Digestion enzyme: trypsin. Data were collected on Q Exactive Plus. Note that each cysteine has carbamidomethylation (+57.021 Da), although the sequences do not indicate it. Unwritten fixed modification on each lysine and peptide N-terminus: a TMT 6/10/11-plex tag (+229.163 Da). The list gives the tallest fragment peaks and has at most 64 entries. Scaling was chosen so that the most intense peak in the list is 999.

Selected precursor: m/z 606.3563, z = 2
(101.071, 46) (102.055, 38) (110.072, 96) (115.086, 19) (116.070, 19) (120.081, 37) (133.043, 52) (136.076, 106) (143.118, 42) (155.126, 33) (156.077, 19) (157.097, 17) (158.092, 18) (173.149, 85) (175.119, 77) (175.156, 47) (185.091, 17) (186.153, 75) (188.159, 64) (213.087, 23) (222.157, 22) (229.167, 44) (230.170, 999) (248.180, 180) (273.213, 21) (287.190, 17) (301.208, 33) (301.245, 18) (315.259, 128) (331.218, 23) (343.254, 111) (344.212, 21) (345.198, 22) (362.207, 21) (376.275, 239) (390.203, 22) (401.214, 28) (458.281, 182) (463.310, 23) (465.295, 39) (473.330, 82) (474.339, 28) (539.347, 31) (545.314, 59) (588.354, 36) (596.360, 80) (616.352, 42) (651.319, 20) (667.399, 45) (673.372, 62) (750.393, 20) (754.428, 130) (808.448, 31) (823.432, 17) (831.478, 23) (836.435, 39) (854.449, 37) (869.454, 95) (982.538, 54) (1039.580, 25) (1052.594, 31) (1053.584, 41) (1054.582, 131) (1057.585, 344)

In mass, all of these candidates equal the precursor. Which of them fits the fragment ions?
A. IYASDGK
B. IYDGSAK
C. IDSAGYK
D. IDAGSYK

Chosen: C (IDSAGYK).

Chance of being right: 0.99
What each peak is: 136.076 (imm. Y), 230.170 (intact tag), 315.259 (a1+), 343.254 (b1+), 376.275 (y1+), 458.281 (b2+), 545.314 (b3+), 588.354 (a4+), 596.360 (y3+), 616.352 (b4+), 667.399 (y4+), 673.372 (b5+), 754.428 (y5+), 836.435 (b6+), 869.454 (y6+)